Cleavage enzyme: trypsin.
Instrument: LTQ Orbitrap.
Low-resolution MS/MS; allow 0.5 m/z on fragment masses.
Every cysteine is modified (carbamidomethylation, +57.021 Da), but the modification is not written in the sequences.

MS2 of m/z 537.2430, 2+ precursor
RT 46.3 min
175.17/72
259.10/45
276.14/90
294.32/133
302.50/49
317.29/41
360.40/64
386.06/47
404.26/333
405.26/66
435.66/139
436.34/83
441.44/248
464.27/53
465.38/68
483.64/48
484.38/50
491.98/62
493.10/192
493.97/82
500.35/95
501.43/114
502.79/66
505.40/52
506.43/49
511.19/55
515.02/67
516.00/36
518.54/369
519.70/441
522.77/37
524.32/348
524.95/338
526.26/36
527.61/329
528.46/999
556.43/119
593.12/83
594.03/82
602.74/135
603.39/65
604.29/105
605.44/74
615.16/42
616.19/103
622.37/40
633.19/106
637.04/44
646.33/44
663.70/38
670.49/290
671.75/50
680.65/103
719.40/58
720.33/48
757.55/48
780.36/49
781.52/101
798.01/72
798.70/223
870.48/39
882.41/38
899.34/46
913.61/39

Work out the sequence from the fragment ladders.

Taking the precursor at m/z 537.2430 with its charge of 2+, we get a neutral mass of 1072.471 Da.

From a start of water plus a proton (19.018), the y ions read from the C-terminal end:
y2 294.32: +275.30 = a gap (could be C(+57.02) + D, or F + K/Q, or K/Q + M(+15.99), in either order)
y3 441.44: +147.12 = F
y4 556.43: +114.99 = D
y5 670.49: +114.06 = N
y6 798.70: +128.21 = K/Q
y7 913.61: +114.91 = D
From the end of the y ladder to the whole peptide (MH+): 159.87 = C(+57.02)

Take a proton (1.007) as the start and read the b series from the N-terminus:
b2 276.14: +275.13 = a gap (could be C(+57.02) + D, or F + K/Q, or K/Q + M(+15.99), in either order)
b3 404.26: +128.12 = K/Q
b5 633.19: +228.93 = a gap (could be D + N, or K/Q + T, in either order)
b6 780.36: +147.17 = F
MH+ minus water minus the last b ion: 275.11 = a gap (could be C(+57.02) + D, or F + K/Q, or K/Q + M(+15.99), in either order)

Result: CD(K/Q)NDF<gap 275.30>, incomplete where a mass is shown.

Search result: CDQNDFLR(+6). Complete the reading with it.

275.30 = LR(+6) (calculated 275.205)
The peptide's calculated mass is 1072.470 Da.

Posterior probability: 99%
Peak identities: precursor-H2O++ = 528.46; b(3) = 404.26; y(5) = 670.49; y(3) = 441.44; y(6) = 798.70; y(2) = 294.32; y(4) = 556.43; b(5) = 633.19; b(5)-NH3 = 616.19; y(6)-NH3 = 781.52; b(4)-H2O = 500.35; b(2) = 276.14; b(3) isotope = 405.26; b(6) = 780.36; y(7) = 913.61